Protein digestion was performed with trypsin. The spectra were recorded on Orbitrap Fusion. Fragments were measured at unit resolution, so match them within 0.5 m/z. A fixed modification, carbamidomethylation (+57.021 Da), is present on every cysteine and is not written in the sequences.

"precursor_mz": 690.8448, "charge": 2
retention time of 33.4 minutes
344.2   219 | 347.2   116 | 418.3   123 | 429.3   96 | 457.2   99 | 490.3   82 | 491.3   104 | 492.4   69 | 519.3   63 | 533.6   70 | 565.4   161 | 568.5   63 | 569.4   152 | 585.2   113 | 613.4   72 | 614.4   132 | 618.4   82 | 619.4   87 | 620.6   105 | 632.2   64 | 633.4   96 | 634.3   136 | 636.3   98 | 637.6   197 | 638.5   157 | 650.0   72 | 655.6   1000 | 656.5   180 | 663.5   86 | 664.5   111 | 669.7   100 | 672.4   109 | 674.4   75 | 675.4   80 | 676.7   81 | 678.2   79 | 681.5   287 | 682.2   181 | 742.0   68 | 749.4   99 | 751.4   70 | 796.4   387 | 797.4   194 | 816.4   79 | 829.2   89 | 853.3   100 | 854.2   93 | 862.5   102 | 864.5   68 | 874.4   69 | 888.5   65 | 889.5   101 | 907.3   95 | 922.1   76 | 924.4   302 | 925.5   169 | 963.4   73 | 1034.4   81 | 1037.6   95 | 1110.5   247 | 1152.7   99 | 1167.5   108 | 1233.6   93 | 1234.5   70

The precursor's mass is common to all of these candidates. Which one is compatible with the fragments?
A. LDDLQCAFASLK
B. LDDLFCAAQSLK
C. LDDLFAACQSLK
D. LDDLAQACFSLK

Option A: LDDLQCAFASLK.

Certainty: 99%
Interpreted peaks:
ion	m/z
b3	344.2
y3	347.2
y4	418.3
a4	429.3
b4	457.2
y9++	519.3
y5	565.4
b5	585.2
y11++	634.3
y6	636.3
y7	796.4
y7 13C	797.4
b7	816.4
y8	924.4
y8 13C	925.5
b8	963.4
b9	1034.4
y9	1037.6
y10	1152.7